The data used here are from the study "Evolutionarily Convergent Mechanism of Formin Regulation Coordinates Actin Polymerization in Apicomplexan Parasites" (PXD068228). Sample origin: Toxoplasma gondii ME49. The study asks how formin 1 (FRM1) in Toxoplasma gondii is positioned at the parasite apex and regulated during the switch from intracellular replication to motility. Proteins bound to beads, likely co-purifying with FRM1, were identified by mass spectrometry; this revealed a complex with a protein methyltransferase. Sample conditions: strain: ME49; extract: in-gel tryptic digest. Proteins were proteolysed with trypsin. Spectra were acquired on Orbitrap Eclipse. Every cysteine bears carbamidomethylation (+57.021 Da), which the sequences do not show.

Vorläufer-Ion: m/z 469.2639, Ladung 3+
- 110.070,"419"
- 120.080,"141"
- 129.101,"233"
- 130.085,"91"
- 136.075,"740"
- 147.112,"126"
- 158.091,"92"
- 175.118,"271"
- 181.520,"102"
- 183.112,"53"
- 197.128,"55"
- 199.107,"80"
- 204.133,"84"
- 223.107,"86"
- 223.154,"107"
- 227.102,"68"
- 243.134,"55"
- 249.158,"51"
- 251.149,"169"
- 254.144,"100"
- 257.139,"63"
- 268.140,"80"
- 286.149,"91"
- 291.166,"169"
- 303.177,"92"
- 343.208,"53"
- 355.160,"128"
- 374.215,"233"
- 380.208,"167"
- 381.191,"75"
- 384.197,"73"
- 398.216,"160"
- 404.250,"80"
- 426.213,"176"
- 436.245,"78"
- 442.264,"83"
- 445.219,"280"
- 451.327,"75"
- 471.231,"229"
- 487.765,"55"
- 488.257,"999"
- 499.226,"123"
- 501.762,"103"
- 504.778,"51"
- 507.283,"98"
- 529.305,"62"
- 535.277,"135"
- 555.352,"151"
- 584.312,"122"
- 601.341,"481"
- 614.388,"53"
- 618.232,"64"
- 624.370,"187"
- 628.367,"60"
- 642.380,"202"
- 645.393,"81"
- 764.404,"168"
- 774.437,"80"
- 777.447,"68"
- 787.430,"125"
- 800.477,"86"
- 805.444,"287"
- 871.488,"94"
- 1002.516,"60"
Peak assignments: 136.075 immonium Y; 158.091 y1-NH3; 175.118 y1; 183.112 b2-NH3; 243.134 int(LE); 286.149 y2-NH3; 303.177 y2; 374.215 y3; 442.264 b4; 471.231 y4-NH3; 488.257 y4; 555.352 b5; 584.312 y5-NH3; 601.341 y5; 614.388 a6; 624.370 b6-H2O; 642.380 b6; 764.404 y6; 777.447 a7; 787.430 b7-H2O; 805.444 b7
Call: KALELSYLNAQR
Match confidence: 0.99
Modified residues: none
Calculated monoisotopic mass: 1404.7725 Da
Precursor mass error: -1.9 ppm
Bonds covered: 8 of 11
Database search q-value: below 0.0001
Measured neutral mass: 1404.770 Da
Apparently also in the isolation window: HLFHPEQLISGK (3+, m/z 469.26): 147.112 y1; 204.133 y2; 251.149 b2; 291.166 y3; 398.216 b3; 404.250 y4; 535.277 b4; 645.393 y6; 774.437 y7; 871.488 y8; 1002.516 b8